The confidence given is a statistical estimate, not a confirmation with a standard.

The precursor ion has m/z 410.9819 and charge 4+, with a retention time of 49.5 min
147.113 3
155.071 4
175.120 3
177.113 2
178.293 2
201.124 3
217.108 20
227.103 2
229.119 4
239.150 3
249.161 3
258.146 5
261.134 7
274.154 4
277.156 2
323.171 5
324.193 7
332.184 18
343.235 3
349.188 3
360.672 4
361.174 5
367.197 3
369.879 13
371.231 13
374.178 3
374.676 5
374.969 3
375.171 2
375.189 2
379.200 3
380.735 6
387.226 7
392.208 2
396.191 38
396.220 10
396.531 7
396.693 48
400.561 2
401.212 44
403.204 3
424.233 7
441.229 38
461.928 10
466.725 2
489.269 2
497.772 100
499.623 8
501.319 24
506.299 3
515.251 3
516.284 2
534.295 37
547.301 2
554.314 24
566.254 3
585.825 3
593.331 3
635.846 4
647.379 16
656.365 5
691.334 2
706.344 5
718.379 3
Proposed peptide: SGLIYIIGHPEGEKK
Estimated confidence: 99%
Theoretical neutral mass: 1639.8934 Da
Mass error: +3.1 ppm
Share of listed intensity explained: 51%
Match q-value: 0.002
Protein match: Serine protease FAM111A (Fam111a, Q9D2L9)
Location: 464-478
Organism: Mus musculus
Cleavage: one end was not made by the enzyme
Fragment assignments: 147.113 y1; 227.103 int. PE; 249.161 int. IY-CO; 258.146 b3; 277.156 int. IY; 332.184 y9^3; 343.235 a4; 369.879 y10^3; 371.231 b4; 374.969 y13^4; 387.226 y3-NH3; 424.233 y11^3; 441.229 y8^2; 461.928 y12^3; 497.772 y9^2; 499.623 y13^3; 506.299 a5; 516.284 b5-H2O; 534.295 b5; 554.314 y10^2; 635.846 y11^2; 647.379 b6

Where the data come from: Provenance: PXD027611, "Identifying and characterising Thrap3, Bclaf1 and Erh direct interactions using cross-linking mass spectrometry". This sample is of Mus musculus origin. The sample: strain: mouse embryonic stem cells; material: nuclear extract; treatment: DSSO cross-linking; extract: anti-ARID1A immunoprecipitation, high-pH reversed-phase fractionated. Proteins were cut into peptides with trypsin. MS/MS on Orbitrap Fusion Lumos, fragmentation by CID.